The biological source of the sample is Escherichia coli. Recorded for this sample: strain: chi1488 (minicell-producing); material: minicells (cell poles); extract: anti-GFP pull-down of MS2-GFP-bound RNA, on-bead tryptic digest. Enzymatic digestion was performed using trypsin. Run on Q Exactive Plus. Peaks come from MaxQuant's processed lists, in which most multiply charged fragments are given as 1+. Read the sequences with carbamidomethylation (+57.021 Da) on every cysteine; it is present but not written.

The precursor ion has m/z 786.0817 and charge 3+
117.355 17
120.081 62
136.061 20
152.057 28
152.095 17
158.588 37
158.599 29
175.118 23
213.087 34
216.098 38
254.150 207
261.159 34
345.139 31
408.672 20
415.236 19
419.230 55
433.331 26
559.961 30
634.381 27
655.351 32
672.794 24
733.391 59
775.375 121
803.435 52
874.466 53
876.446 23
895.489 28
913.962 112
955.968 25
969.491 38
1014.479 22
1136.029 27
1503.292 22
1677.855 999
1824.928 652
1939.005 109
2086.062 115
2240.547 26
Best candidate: ATVFIFPDLNTGNTTYKAVQR
Confidence: 90%
PTMs: none
Calculated monoisotopic mass: 2355.2223 Da
Error: +0.4 ppm
Protein match: Phosphate acetyltransferase (pta, P0A9M8)
Position in protein: 649-669
Organism: Escherichia coli
Precursor neutral mass: 2355.223 Da
Stretches of unproven order: A1-F4, P7-D8, L9-V19
Marked peaks: 120.081 imm F | 152.095 y2^2 | 175.118 y1 | 213.087 int. PD | 216.098 int. NT | 254.150 b3-H2O | 261.159 int. FI | 419.230 b4 | 733.391 y13^2 | 969.491 y17^2 | 1677.855 y15 | 1824.928 y16